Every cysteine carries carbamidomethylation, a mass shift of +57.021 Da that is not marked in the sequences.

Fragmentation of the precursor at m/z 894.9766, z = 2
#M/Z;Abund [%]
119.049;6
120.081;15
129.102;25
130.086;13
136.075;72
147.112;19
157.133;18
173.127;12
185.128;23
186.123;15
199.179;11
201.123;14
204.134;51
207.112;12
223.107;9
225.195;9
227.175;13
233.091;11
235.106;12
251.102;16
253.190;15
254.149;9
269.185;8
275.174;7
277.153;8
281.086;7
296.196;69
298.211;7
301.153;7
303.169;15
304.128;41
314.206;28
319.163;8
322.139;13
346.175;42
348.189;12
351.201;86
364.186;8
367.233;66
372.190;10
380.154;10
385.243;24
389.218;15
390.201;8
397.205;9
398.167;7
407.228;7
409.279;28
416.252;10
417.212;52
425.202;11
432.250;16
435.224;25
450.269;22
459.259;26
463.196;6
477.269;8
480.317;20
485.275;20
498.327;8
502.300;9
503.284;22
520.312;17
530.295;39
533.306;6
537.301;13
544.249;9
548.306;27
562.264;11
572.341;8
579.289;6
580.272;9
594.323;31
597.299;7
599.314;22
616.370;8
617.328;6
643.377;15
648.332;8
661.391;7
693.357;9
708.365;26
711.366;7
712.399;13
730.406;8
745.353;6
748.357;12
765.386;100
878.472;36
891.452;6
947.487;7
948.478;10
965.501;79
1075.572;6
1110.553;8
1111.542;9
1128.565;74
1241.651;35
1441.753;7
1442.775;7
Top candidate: IAYSLLYSIGNGSVFGK
Confidence: almost certain
Modified residues: none; Formula: C84H129N19O24; Calculated mass: 1787.9458 Da; Precursor error: -4.0 ppm; Protein's organism: Homo sapiens; Neutral mass: 1787.939 Da
Peak labels:
* 120.08 = immonium F
* 129.10 = y1-H2O
* 130.09 = y1-NH3
* 136.08 = immonium Y
* 147.11 = y1
* 157.13 = a2
* 173.13 = internal SL-CO
* 185.13 = b2
* 186.12 = y2-H2O
* 199.18 = internal LL-CO
* 201.12 = internal SL
* 204.13 = y2
* 207.11 = internal AY-CO
* 223.11 = internal YS-CO
* 227.18 = internal LL
* 233.09 = internal YS-H2O
* 235.11 = internal AY
* 251.10 = internal YS
* 277.15 = internal LY
* 296.20 = internal SLL-H2O
* 304.13 = internal AYS-H2O
* 314.21 = internal SLL
* 322.14 = internal AYS
* 346.18 = internal YSL-H2O
* 348.19 = b3
* 351.20 = y3
* 364.19 = internal YSL
* 407.23 = a4
* 417.21 = b4-H2O
* 435.22 = b4
* 450.27 = y4
* 477.27 = internal YSLL
* 520.31 = a5
* 530.30 = b5-H2O
* 537.30 = y5
* 548.31 = b5
* 594.32 = y6
* 643.38 = b6-H2O
* 661.39 = b6
* 708.37 = y7
* 748.36 = y8-NH3
* 765.39 = y8
* 878.47 = y9
* 947.49 = y10-H2O
* 948.48 = y10-NH3
* 965.50 = y10
* 1110.55 = y11-H2O
* 1111.54 = y11-NH3
* 1128.57 = y11
* 1241.65 = y12
* 1441.75 = y14

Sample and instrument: Organism of origin: Homo sapiens. Fragmentation mode: HCD.